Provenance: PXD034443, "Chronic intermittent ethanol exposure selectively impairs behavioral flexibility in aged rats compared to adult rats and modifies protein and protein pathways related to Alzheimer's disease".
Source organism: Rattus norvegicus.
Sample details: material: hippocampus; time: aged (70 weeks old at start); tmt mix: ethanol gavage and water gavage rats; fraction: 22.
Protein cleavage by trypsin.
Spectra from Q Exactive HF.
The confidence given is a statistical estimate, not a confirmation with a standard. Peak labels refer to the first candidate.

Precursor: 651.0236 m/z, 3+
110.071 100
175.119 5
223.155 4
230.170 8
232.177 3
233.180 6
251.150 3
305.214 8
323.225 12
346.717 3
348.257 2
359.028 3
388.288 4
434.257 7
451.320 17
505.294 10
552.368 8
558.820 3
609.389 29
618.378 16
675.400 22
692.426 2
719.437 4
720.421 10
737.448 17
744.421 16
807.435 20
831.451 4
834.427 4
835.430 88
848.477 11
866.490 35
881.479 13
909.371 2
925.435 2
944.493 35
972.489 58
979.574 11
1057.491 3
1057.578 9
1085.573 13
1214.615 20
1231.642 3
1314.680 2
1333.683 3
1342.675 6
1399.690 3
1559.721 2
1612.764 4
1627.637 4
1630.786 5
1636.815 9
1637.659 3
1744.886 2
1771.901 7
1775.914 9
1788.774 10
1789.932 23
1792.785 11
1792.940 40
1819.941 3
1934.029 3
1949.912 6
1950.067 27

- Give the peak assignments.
    451.320 y1
  552.368 y2
  609.389 y3
  737.448 y4
  866.490 y5
  979.574 y6
  558.820 y7 2+
  1333.683 y9
  434.257 b1
  505.294 b2
  618.378 b3
  675.400 b4
  835.430 b5
  972.489 b6
  1085.573 b7
  1214.615 b8
  1342.675 b9
  1399.690 b10
  719.437 y4-H2O
  720.421 y4-NH3
  848.477 y5-H2O
  807.435 a5
  944.493 a6
  1057.578 a7
  1314.680 a9
  223.155 internal HI-CO
  251.150 internal HI
  110.071 imm(H)
  305.214 whole tag

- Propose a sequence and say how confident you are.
    [TMTpro]-EALGC[Carbamidomethyl]HIEQGTK[TMTpro] (confidence 0.99)

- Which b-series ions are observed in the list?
  b1, b2, b3, b4, b5, b6, b7, b8, b9 and b10.